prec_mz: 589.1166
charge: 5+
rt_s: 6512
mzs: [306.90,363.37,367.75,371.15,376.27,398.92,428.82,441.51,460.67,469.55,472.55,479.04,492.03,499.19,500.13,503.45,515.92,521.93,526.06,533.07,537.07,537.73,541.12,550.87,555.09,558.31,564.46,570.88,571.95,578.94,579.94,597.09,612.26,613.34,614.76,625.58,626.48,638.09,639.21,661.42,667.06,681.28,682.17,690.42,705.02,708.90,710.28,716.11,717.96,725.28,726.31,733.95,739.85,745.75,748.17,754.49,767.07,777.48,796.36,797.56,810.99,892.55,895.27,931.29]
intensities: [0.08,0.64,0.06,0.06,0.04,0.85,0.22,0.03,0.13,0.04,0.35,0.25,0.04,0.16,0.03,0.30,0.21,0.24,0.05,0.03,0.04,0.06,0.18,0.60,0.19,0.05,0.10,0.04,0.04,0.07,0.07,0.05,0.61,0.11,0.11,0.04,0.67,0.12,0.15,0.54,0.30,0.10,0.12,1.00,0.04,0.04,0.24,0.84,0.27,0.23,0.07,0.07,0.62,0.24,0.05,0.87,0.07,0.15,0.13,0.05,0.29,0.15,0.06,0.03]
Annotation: y1 +K(+229.16) (376.27) | y5++ (428.82) | y7++ +PF (550.87) | y8++ +C(+47.98) (626.48) | y9++ +Q (690.42) | y10++ +Q (754.49) | y10+++ (503.45) | y11++ +L (810.99) | y11+++ (541.12) | y12++ +Y (892.55) | y13+++ +Q (638.09) | y14+++ +S (667.06) | y15+++ +F (716.11) | y16+++ +A (739.85) | y17+++ +I (777.48) | b3 +(+229.16)-GLV (499.19) | b5 +LI (725.28) | b6 +A (796.36) | b10++ (661.42) | b11++ +L (717.96) | y3++ or b4++ (306.90) | y3 or b4 (612.26) | b3 13C (500.13) | b5 13C (726.31) | b6 13C (797.56)
Candidate: (+229.16)-GLVLIAFSQYLQQC(+47.98)PFDEHVK(+229.16)
ID confidence: fairly confident, 90%
Elemental formula: C129[13C]8H211N29[15N]2O38S; Matched intensity: 62%; Backbone bonds with an ion: 14 of 20; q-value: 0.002; Species: Bos taurus; Precursor neutral mass: 2940.547 Da; Order taken from the database: G1-V3, P15-F16, D17-V20

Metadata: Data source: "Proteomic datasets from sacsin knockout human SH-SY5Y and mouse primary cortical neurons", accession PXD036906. Taxonomy: Mus musculus. Proteolytic enzyme: trypsin. Peptide fragmentation: CID. The fragment scans are low resolution (about ±0.5 m/z).